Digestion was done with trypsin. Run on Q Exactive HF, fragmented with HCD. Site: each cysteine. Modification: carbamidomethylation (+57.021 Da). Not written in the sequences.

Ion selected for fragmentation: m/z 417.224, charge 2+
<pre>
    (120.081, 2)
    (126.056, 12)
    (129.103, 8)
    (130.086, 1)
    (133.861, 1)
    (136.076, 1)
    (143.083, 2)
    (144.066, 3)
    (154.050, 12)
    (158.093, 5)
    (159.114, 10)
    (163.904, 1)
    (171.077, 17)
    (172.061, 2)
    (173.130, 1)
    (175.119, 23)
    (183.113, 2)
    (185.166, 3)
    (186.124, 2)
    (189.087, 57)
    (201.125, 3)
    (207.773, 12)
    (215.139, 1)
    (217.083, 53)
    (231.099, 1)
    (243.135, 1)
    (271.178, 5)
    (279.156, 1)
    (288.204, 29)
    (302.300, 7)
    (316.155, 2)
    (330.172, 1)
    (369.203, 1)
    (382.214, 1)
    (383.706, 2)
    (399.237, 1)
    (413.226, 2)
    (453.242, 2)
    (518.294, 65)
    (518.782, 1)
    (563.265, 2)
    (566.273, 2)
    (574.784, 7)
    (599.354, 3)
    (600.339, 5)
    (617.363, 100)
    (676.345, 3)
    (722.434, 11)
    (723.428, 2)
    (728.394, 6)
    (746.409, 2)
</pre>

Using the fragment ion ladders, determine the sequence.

The precursor m/z of 417.224 at charge 2+ translates to a neutral mass of 832.433 Da.

y ions, from the C-terminus, starting at water plus a proton (19.018):
y1 175.119: +156.101 = R
y2 288.204: +113.085 = L/I
y4 518.294: +230.090 = perhaps E + T, or M + V (order unknown)
y5 617.363: +99.069 = V
y6 746.409: +129.046 = E
MH+ minus the last y ion: 87.03 = S

b ions: N-terminus first, starting mass one proton (1.007):
b2 217.083: +216.076 = perhaps D + T, or E + S (order unknown)
b3 316.155: +99.072 = V

What the steps support is SEV[230.090 Da]LR; they leave the rest open. L is written for L/I.

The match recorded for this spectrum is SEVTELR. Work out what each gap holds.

- TE: calculated 230.090, observed 230.090
The whole peptide comes to 832.429 Da, against 832.433 measured.

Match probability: 99%
Peak identities:
y1-NH3+	158.093
internal VT-CO	173.130
y1+	175.119
internal VT-H2O	183.113
a2+	189.087
internal VT	201.125
internal EL-CO	215.139
b2+	217.083
internal TE	231.099
internal EL	243.135
y2-NH3+	271.178
y2+	288.204
b3+	316.155
y3-H2O+	399.237
y4+	518.294
y5-H2O+	599.354
y5-NH3+	600.339
y5+	617.363
y6-H2O+	728.394
y6+	746.409